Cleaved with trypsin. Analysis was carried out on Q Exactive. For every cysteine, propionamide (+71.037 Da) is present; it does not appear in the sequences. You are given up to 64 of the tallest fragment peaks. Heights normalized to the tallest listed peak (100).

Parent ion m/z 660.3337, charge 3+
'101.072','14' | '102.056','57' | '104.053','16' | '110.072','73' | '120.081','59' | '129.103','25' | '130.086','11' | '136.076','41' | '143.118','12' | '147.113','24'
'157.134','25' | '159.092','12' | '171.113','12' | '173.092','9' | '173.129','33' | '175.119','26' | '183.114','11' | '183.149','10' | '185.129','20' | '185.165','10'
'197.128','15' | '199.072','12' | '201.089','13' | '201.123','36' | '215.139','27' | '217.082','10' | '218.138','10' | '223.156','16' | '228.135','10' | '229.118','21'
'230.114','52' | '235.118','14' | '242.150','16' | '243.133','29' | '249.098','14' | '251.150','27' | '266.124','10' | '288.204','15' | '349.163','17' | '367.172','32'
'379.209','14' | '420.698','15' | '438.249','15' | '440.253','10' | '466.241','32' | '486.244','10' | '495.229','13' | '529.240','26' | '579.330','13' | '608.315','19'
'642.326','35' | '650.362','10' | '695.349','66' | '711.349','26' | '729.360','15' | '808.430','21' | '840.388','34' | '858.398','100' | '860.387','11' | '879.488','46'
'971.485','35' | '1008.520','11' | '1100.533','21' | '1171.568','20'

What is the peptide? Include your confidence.
#1 HLYDLSELEALSLQHPN, firm

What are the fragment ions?
  230.114 y2
  367.172 y3
  495.229 y4
  608.315 y5
  695.349 y6
  808.430 y7
  1008.520 y9
  251.150 b2
  529.240 b4
  642.326 b5
  729.360 b6
  858.398 b7
  971.485 b8
  486.244 b8++
  1100.533 b9
  1171.568 b10
  349.163 y3-H2O
  711.349 b6-H2O
  840.388 b7-H2O
  420.698 b7-H2O++
  223.156 a2
  157.134 AL-CO internal
  173.092 EA-CO internal
  173.129 LS-CO internal
  183.114 LS-H2O internal
  185.129 AL internal
  199.072 SE-H2O internal
  201.089 EA internal
  201.123 LS internal
  215.139 EL-CO internal
  217.082 SE internal
  229.118 DL internal
  235.118 HP internal
  242.150 LQ internal
  243.133 EL internal
  266.124 QH internal
  379.209 LQH internal
  466.241 SLQH internal
  101.072 imm Q
  102.056 imm E
  110.072 imm H
  136.076 imm Y

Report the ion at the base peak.
Assignment for m/z 858.398: b7, i.e. the first 7 residues (HLYDLSE), charge 1+.

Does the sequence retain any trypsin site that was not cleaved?
Zero.